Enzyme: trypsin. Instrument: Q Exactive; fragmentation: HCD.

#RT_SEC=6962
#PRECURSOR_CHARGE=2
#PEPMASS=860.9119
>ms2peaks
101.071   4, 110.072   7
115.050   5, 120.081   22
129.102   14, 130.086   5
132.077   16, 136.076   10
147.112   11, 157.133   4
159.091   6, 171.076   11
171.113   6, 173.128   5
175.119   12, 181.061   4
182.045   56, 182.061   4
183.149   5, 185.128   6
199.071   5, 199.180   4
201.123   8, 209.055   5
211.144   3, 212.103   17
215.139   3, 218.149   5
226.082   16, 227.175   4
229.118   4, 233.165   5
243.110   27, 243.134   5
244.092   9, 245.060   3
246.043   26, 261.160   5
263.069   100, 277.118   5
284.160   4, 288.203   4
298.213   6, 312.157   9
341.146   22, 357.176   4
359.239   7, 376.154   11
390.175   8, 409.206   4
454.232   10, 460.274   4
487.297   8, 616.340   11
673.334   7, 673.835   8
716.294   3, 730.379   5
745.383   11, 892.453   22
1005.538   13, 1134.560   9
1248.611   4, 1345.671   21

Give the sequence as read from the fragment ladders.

The precursor ion at m/z 860.9119 carries charge 2+, so its neutral mass is 1719.809 Da.

The y ladder begins at 19.018 (water plus a proton) and is read from the C-terminus:
y1 175.119: +156.101 = R
y2 288.203: +113.084 = L/I
y3 359.239: +71.036 = A
y4 487.297: +128.058 = Q
y5 616.340: +129.043 = E
y6 745.383: +129.043 = E
y7 892.453: +147.070 = F
y8 1005.538: +113.085 = L/I
y10 1248.611: +243.073 = a gap (could be D + Q, or E + N, in either order)
y11 1345.671: +97.060 = P
From the end of the y ladder to the whole peptide (MH+): 375.15 = residues left unassigned

b ladder as read from the N-terminus, with a proton (1.007) as the base:
b2 263.069: +262.062 = a gap (could be D + M(+15.99), or M + M, in either order)
b3 376.154: +113.085 = L/I
b 716.294: +340.140 = residues left unassigned

These steps get as far as <262.062>LP<243.073>LFEEQALR, leaving the gaps open. Each L may be isoleucine.

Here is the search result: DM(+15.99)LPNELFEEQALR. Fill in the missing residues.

Gap 262.062 -> DM(+15.99) (262.062)
Gap 243.073 -> NE (243.086)
Whole peptide: calculated 1719.814 Da, measured 1719.809.

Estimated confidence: very high, 99%
Assignments: 175.119 -> y1 | 288.203 -> y2 | 359.239 -> y3 | 487.297 -> y4 | 616.340 -> y5 | 745.383 -> y6 | 892.453 -> y7 | 1005.538 -> y8 | 1248.611 -> y10 | 1345.671 -> y11 | 673.334 -> y11^2 | 263.069 -> b2 | 376.154 -> b3 | 716.294 -> b6 | 199.071 -> b2-64 | 245.060 -> b2-18 | 312.157 -> b3-64 | 409.206 -> b4-64 | 341.146 -> int(PNE) | 357.176 -> int(NEL) | 454.232 -> int(LPNE) | 101.071 -> Imm-Q | 120.081 -> Imm-F | 673.835 -> y11^2 13C